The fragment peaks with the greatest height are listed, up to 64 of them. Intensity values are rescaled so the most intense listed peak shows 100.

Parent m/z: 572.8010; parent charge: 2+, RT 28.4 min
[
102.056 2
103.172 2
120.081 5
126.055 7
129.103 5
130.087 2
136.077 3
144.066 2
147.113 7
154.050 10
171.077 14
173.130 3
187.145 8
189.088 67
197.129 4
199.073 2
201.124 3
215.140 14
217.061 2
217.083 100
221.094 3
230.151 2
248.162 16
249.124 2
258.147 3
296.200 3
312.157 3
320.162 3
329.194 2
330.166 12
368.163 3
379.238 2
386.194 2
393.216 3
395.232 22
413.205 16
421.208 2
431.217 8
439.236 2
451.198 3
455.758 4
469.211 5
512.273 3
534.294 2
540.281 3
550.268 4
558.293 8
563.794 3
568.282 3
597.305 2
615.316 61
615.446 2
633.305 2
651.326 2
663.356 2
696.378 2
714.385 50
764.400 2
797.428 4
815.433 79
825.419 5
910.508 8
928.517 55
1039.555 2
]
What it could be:
1. SELTVGYFTK 99%
Formula: C53H81N11O17
Calculated monoisotopic mass: 1143.5812 Da
Precursor error: +5.5 ppm
Explained intensity: 89%
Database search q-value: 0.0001
Neutral mass: 1143.587 Da
Fragment ions: 102.06: E immonium, 120.08: F immonium, 129.10: y1-H2O, 130.09: y1-NH3, 136.08: Y immonium, 147.11: y1, 173.13: internal TV-CO, 187.15: internal LT-CO, 189.09: a2, 197.13: internal LT-H2O, 199.07: b2-H2O, 201.12: internal TV, 215.14: internal LT, 217.08: b2, 221.09: internal GY, 230.15: y2-H2O, 248.16: y2, 249.12: internal FT, 258.15: internal TVG, 312.16: b3-H2O, 320.16: internal VGY, 330.17: b3, 368.16: internal GYF, 395.23: y3, 413.21: b4-H2O, 421.21: internal TVGY, 431.22: b4, 455.76: y8-H2O 2+, 469.21: internal GYFT, 512.27: b5-H2O, 540.28: y4-H2O, 558.29: y4, 563.79: precursor-H2O 2+, 597.31: y5-H2O, 615.32: y5, 696.38: y6-H2O, 714.39: y6, 797.43: y7-H2O, 815.43: y7, 910.51: y8-H2O, 928.52: y8, 1039.56: y9-H2O

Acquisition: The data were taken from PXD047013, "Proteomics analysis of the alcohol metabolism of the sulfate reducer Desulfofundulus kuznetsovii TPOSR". The sample originates from Desulfofundulus sp. TPOSR. Experimental condition: strain: TPOSR (DSM 110707); genome: GCF_011393055.1; material: cells; treatment: lactate (20 mM) as electron donor; time: mid-exponential phase. Protease: trypsin. The spectra come from Orbitrap Exploris 480, and fragmentation was by HCD.